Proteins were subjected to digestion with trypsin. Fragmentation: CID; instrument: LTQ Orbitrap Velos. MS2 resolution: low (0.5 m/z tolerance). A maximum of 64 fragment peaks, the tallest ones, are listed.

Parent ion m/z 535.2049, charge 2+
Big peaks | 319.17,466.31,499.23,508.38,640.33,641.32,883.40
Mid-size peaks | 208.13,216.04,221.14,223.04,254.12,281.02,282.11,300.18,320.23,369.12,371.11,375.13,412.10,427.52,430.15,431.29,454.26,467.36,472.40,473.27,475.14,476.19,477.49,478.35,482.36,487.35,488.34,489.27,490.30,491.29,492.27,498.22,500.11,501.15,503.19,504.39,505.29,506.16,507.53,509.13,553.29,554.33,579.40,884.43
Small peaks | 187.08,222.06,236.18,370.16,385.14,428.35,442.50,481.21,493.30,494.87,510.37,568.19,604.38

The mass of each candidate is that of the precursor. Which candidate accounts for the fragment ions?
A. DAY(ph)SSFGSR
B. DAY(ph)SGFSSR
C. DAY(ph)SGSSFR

A, DAY(ph)SSFGSR. Matches among the b and y ions: 10 for A, 8 for B and 8 for C.

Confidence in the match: 99%
Explained peaks:
- 319.17: y3
- 466.31: y4
- 553.29: y5
- 640.33: y6
- 883.40: y7
- 187.08: b2
- 430.15: b3
- 412.10: b3-H2O
- 431.29: b3+i
- 467.36: y4+i
- 554.33: y5+i
- 641.32: y6+i
- 884.43: y7+i